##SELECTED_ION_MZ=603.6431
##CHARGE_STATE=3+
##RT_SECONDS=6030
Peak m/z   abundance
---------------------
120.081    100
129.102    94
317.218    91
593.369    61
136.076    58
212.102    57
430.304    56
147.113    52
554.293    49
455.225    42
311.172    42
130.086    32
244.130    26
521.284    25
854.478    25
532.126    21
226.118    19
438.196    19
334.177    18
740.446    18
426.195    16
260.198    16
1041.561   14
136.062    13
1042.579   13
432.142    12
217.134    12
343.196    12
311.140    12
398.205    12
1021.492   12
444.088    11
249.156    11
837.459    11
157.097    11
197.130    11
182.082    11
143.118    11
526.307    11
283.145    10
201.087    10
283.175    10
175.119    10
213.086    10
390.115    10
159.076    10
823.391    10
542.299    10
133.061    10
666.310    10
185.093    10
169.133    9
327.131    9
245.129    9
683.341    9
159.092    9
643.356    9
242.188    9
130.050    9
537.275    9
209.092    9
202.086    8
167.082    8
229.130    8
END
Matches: {"KDPNVEGTNNFYIGLK": 0.99}
Chemical formula: C81H125N21O26
Monoisotopic mass: 1807.9105 Da
Precursor error: -1.7 ppm
Matched intensity: 71%
Cleavages seen: 10 of 15
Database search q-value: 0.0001
Observed mass: 1807.907 Da
Peptide ends: one end was not made by the enzyme
Order not shown by the fragments: K1-D2, P3-N4, G7-N9, N10-F11
Peak labels:
  120.081 immonium F
  129.102 y1-H2O
  130.086 y1-NH3
  136.076 immonium Y
  147.113 y1
  159.076 int(GT)
  185.093 int(DP-CO)
  212.102 int(PN)
  213.086 int(DP)
  226.118 b2-H2O
  242.188 y2-H2O
  244.130 b2
  260.198 y2
  283.145 int(FY-CO)
  311.140 int(FY)
  311.172 int(PNV)
  317.218 y3
  327.131 int(DPN)
  334.177 int(YIG)
  430.304 y4
  438.196 b4-NH3
  455.225 b4
  554.293 b5
  593.369 y5
  666.310 b6-NH3
  683.341 b6
  823.391 b8-H2O
  837.459 y7-NH3
  854.478 y7

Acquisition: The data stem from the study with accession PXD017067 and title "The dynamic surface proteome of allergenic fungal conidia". Sample details: strain: CEA10; material: resting conidia. The sample was digested using trypsin. The spectra were recorded on Q Exactive.